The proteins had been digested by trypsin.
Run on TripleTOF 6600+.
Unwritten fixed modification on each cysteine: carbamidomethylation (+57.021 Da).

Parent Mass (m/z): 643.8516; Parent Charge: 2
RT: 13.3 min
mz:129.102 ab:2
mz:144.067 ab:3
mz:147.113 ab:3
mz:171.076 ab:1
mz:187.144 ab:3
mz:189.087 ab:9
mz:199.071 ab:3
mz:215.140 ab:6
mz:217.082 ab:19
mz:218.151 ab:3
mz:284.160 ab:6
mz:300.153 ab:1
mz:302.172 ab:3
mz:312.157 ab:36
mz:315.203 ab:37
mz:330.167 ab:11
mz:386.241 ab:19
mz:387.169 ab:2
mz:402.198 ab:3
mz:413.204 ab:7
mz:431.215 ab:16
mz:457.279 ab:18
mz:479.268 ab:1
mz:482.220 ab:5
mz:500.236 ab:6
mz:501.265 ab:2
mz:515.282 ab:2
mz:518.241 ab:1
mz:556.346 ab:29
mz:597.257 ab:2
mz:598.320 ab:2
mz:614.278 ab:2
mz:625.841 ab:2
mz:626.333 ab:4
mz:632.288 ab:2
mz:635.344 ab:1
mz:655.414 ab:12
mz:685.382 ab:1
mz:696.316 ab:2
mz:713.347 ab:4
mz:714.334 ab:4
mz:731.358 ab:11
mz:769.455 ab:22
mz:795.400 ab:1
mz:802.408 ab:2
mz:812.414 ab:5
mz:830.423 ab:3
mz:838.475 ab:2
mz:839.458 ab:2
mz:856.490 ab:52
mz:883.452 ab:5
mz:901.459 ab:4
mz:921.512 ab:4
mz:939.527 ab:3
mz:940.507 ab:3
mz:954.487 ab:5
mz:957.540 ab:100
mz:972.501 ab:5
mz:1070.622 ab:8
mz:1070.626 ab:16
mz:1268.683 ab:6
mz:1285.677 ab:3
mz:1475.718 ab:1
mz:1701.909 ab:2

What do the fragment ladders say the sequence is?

A neutral mass of 1285.689 Da follows from the precursor at m/z 643.8516 with charge 2+.

y ladder, read from the C-terminal end, beginning with water plus a proton (19.018):
y1 147.113: +128.095 = K
y2 218.151: +71.038 = A
y3 315.203: +97.052 = P
y4 386.241: +71.038 = A
y5 457.279: +71.038 = A
y6 556.346: +99.067 = V
y7 655.414: +99.068 = V
y8 769.455: +114.041 = N
y9 856.490: +87.035 = S
y10 957.540: +101.050 = T
y11 1070.622: +113.082 = L/I
Remaining mass between the last y ion and MH+: 216.07 = possibly D + T, or E + S

b-ion series, N-terminus onward, starting at 1.007 (a proton):
b2 217.082: +216.075 = possibly D + T, or E + S
b3 330.167: +113.085 = L/I
b4 431.215: +101.048 = T
b5 518.241: +87.026 = S
b6 632.288: +114.047 = N
b7 731.358: +99.070 = V
b8 830.423: +99.065 = V
b9 901.459: +71.036 = A
b10 972.501: +71.042 = A
Last b ion to whole peptide (MH+, less water): 296.18 = a gap that this step does not resolve

Together the steps give [216.075 Da]LTSNVVAAPAK, with each open stretch written as its mass. Mass does not tell L from I, so L stands for either.

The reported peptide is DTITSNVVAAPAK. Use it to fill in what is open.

DT accounts for the 216.075 gap (calc. 216.075).
Total: 1285.688 Da calculated, 1285.689 Da from the precursor.

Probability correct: 99%
Peak labels: y10 at 957.540, y9 at 856.490, y3 at 315.203, b3-H2O at 312.157, y6 at 556.346, y8 at 769.455, y4 at 386.241, b2 at 217.082, y5 at 457.279, b4 at 431.215, y7 at 655.414, b3 at 330.167, b7 at 731.358, a2 at 189.087, y11 at 1070.622, b4-H2O at 413.204, int(TI) at 215.140, b5-H2O at 500.236, b10-H2O at 954.487, b10 at 972.501, b8-H2O at 812.414, b9-H2O at 883.452, b7-H2O at 713.347, b7-NH3 at 714.334, b9 at 901.459, y10-NH3 at 940.507, b2-H2O at 199.071, b8 at 830.423, a3 at 302.172, int(TI-CO) at 187.144, y1 at 147.113, int(TSNV) at 402.198, y2 at 218.151, y10-H2O at 939.527, b6-H2O at 614.278, b6 at 632.288, y1-H2O at 129.102, y9-NH3 at 839.458, y9-H2O at 838.475, parent-NH3++ at 635.344, y10++ at 479.268, b5 at 518.241